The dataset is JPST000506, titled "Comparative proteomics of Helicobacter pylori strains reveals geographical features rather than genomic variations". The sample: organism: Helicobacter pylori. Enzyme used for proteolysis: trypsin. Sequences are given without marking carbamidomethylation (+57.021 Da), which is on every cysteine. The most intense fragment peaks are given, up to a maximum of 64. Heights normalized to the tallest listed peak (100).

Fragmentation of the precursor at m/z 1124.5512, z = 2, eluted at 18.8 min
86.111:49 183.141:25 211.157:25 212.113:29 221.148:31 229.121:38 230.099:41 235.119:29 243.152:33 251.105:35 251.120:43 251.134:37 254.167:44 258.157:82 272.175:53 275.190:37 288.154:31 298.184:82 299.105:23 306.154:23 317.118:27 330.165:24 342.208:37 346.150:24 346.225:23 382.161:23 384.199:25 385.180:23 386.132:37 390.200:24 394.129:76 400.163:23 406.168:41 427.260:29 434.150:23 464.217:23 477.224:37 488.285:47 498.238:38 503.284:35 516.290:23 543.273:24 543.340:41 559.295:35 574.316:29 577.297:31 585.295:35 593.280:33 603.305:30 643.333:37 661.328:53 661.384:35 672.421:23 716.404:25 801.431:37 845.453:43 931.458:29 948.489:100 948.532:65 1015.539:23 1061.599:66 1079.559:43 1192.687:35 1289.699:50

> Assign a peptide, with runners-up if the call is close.
IIDNSSNQSPISFALSALDQK [firm]

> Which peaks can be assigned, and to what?
1061.599 [y10-H2O], 661.328 [y6], 1289.699 [y12], 845.453 [y8], 1079.559 [y10], 801.431 [y15-NH3++], 342.208 [b3], 643.333 [y6-H2O], 503.284 [y4], 1192.687 [y11], 574.316 [y5], 390.200 [y3], 543.273 [b5]

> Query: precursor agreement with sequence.
Against the calculated m/z of 1124.5764, the error is -22.4 ppm.